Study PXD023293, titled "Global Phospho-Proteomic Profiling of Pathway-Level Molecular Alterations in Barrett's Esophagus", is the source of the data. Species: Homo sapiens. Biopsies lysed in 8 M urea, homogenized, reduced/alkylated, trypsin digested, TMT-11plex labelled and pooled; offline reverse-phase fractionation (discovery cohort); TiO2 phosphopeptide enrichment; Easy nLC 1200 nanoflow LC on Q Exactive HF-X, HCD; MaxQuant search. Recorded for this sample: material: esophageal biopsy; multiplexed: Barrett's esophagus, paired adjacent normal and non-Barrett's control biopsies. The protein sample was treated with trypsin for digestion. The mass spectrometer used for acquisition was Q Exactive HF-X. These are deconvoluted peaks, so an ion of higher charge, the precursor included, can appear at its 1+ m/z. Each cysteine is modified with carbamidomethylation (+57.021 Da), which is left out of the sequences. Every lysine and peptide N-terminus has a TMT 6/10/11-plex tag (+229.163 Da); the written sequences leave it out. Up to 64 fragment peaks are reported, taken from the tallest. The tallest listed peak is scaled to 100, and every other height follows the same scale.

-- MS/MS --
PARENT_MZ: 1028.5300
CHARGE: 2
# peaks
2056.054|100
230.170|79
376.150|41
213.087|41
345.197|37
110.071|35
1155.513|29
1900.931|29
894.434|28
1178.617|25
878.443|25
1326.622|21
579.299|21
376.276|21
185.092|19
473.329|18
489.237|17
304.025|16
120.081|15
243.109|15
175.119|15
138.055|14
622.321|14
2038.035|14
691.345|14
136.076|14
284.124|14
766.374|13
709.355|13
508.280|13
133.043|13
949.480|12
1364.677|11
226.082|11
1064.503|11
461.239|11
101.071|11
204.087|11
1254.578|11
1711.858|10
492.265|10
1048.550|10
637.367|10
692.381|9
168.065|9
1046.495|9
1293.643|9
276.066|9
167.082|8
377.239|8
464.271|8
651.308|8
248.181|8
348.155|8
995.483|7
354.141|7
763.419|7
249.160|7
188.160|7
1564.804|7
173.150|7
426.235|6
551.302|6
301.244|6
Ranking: {"DFSLADAVNQEFLTTR": "99%"}
Modifications: only the fixed ones
Molecular formula: C88[13C]4H143N22[15N]O30
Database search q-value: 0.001
Organism: Homo sapiens
Termini: one end was not made by the enzyme
Residues whose order the peaks leave open: N9-E11, F12-T15
Assigned peaks: 101.071 = imm Q | 120.081 = imm F | 175.119 = y1 | 230.170 = cleaved tag | 345.197 = b1 | 464.271 = a2 | 492.265 = b2 | 551.302 = a3 | 579.299 = b3 | 637.367 = y5 | 692.381 = b4 | 763.419 = b5 | 878.443 = b6 | 949.480 = b7 | 1048.550 = b8 | 1178.617 = y10 | 1293.643 = y11 | 1364.677 = y12 | 1564.804 = y14 | 1711.858 = y15 | 2056.054 = parent